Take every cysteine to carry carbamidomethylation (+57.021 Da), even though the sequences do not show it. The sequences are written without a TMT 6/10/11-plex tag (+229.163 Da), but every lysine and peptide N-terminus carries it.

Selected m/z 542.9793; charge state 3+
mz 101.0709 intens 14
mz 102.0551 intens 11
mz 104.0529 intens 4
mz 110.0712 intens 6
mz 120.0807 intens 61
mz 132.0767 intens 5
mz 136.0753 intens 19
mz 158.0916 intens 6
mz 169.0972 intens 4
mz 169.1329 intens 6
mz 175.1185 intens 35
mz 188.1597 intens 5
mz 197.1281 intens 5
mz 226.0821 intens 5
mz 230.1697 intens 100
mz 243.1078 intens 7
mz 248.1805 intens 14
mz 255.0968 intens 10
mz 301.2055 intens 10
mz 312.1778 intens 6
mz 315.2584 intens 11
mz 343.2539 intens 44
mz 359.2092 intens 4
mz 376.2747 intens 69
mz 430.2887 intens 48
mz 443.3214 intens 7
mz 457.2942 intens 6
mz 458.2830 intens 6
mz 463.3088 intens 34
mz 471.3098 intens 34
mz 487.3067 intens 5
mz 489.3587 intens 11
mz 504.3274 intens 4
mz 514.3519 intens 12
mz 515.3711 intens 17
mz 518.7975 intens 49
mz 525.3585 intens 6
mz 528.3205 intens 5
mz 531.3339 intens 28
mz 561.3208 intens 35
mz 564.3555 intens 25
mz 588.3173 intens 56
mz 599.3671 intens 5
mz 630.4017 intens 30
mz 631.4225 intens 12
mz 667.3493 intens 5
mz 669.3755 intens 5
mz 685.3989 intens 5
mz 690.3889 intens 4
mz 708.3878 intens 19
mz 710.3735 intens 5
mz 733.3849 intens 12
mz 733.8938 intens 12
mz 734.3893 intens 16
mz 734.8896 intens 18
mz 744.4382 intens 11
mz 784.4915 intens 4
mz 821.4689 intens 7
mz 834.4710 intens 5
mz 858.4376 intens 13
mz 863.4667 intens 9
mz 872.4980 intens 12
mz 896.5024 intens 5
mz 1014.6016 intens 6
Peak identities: 376.2747 (y1), 463.3088 (y2), 564.3555 (y3), 343.2539 (b1), 561.3208 (b2), 708.3878 (b3), 821.4689 (b4), 690.3889 (b3-H2O), 315.2584 (a1), 101.0709 (imm. Q), 120.0807 (imm. F), 230.1697 (cleaved tag)
Top candidate: IW(diox)FLNQTSK - high
Mods: dioxidation on W2
Monoisotopic mass: 1625.9183 Da
Error: -1.4 ppm
Protein: DNA starvation/stationary phase protection protein (D0Y83_06035, A0A222EYP0)
Species: Qipengyuania flava
Precursor neutral mass: 1625.916 Da

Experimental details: This one is from Qipengyuania flava. Sample details: strain: 21-3; genome: CP032228; material: cells; genotype: wild type; medium: 2216E marine broth in artificial seawater. The protease used was trypsin. Instrument: Q Exactive Plus, HCD.